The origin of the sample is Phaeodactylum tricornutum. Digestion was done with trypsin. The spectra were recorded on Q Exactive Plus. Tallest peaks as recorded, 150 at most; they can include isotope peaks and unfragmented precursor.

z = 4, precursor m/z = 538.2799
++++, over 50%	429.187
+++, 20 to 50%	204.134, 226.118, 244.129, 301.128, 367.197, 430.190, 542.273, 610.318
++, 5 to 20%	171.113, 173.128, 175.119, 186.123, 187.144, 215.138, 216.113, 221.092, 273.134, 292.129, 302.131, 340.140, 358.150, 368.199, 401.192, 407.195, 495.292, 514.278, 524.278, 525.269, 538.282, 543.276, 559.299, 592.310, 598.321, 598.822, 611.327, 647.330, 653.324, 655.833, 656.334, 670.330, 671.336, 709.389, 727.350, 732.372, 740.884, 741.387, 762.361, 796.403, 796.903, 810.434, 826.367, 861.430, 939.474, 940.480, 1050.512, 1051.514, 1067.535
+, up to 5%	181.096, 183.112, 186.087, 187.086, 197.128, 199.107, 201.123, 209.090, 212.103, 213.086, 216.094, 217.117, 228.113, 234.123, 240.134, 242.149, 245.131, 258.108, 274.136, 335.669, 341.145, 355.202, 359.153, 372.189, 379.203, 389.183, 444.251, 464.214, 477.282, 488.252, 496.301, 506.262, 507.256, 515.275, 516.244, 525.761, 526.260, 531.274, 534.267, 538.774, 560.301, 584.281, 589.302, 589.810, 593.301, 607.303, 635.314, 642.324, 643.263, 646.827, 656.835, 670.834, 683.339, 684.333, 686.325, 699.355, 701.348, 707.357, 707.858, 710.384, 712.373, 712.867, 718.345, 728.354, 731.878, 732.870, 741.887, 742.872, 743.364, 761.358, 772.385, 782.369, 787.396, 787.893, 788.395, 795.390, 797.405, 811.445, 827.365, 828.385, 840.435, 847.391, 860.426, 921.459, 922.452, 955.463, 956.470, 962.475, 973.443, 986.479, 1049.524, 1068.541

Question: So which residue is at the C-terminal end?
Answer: Lysine [K].

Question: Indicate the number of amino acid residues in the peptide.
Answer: Its length is 19 residues.

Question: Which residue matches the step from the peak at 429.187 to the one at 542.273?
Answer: The match is leucine or isoleucine (L/I): gap 113.086, residue mass 113.084.

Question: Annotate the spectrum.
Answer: y2 at 204.134 | y3 at 367.197 | y4 at 495.292 | y5 at 610.318 | y6 at 709.389 | y7 at 810.434 | y8 at 939.474 | y9 at 1067.535 | y9++ at 534.267 | y10++ at 598.321 | y11++ at 655.833 | y12++ at 712.373 | y13++ at 740.884 | b2 at 301.128 | b3 at 358.150 | b4 at 429.187 | b5 at 542.273 | b6 at 670.330 | b6++ at 335.669 | b7 at 727.350 | b8 at 840.435 | b9 at 955.463 | y2-H2O at 186.123 | y4-H2O at 477.282 | y5-H2O at 592.310 | y8-H2O at 921.459 | y9-H2O at 1049.524 | y9-NH3 at 1050.512 | y9-H2O++ at 525.269 | y9-NH3++ at 525.761 | y11-H2O++ at 646.827 | y13-H2O++ at 731.878 | y13-NH3++ at 732.372 | y14-NH3++ at 796.403 | b3-H2O at 340.140 | a2 at 273.134 | a4 at 401.192 | a5 at 514.278 | a7 at 699.355 | internal-GL at 171.113 | internal-TV-CO at 173.128 | internal-TV-H2O at 183.112 | internal-QG at 186.087 | internal-TV at 201.123 | internal-YG at 221.092 | internal-LQ at 242.149 | internal-DK at 244.129 | internal-QE at 258.108 | internal-YGA at 292.129 | internal-QET-H2O at 341.145 | internal-QET at 359.153 | internal-DKQ at 372.189 | internal-DKY at 407.195 | internal-DKYG at 464.214 | internal-VDKY at 506.262 | internal-DK M+1 at 245.131 | a2 M+1 at 274.136 | b2 M+1 at 302.131 | y3 M+1 at 368.199 | b4 M+1 at 430.190 | y9-NH3++ M+1 at 526.260 | b5 M+1 at 543.276 | y10++ M+1 at 598.822 | y5 M+1 at 611.327 | y11++ M+1 at 656.334 | y11++ M+2 at 656.835 | b7 M+1 at 728.354 | y13-NH3++ M+1 at 732.870 | y13++ M+1 at 741.387 | y13++ M+2 at 741.887 | y14-NH3++ M+1 at 796.903 | y14-NH3++ M+2 at 797.405 | y7 M+1 at 811.445 | y8 M+1 at 940.480 | b9 M+1 at 956.470 | y9-NH3 M+1 at 1051.514 | y9 M+1 at 1068.541

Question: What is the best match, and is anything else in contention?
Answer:
#1 HYGALQGLDKQETVDKYGK - confident

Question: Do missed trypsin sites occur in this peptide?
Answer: 2: after K10 and K16.

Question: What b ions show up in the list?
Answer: b2, b3, b4, b5, b6, b7, b8 and b9.

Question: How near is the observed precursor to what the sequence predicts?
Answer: +4.7 ppm, based on a calculated m/z of 538.2774.

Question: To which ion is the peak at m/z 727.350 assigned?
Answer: The identity of the m/z 727.350 peak is b7: the first 7 residues (HYGALQG), charge 1+.